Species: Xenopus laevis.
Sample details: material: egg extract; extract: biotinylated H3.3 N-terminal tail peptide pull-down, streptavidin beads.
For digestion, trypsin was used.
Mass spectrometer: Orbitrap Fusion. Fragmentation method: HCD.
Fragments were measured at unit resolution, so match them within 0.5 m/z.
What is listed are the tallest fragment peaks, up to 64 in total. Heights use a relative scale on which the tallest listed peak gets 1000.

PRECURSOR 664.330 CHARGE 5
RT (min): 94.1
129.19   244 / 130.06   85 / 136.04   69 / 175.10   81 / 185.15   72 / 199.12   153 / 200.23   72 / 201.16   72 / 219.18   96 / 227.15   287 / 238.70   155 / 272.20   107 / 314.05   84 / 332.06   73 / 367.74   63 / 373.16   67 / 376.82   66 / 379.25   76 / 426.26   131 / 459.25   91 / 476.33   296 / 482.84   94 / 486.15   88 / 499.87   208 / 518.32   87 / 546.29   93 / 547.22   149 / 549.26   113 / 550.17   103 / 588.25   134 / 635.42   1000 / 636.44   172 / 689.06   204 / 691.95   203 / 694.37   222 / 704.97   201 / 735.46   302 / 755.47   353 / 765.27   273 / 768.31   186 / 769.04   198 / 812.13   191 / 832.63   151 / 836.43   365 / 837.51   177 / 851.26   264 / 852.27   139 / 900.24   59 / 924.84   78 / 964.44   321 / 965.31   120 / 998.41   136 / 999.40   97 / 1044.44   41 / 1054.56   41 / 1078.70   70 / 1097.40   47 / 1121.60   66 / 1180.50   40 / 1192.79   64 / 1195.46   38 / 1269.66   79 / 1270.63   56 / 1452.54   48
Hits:
1) SQDHFHVFVGDLSPEITTDDIKAAFAPFGR, probability 99%
Calculated monoisotopic mass: 3316.6153 Da
Explained intensity: 68%
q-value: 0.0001
Organism: Xenopus laevis
Residues whose order the peaks leave open: S1-H6, G10-D11, P14-E15, T18-D19, D20-I21, F28-G29
Fragment ions:
y1 175.10
b2-NH3 199.12
y4^2+ 238.70
b3-NH3 314.05
b6^2+ 376.82
y3 379.25
b7^2+ 426.26
y4-NH3 459.25
y4 476.33
y9^2+ 482.84
b8^2+ 499.87
y5 547.22
b9^2+ 549.26
b11^2+ 635.42
b12^2+ 691.95
y6 694.37
y13^2+ 704.97
b13^2+ 735.46
y14^2+ 755.47
y7 765.27
y15^2+ 812.13
y8 836.43
y8 isotope 837.51
b7 851.26
b7 isotope 852.27
y17^2+ 924.84
y9 964.44
y9 isotope 965.31
b8 998.41
b8 isotope 999.40
b19-H2O^2+ 1054.56
b9 1097.40
y11 1192.79
b11 1269.66
b11 isotope 1270.63
b13-NH3 1452.54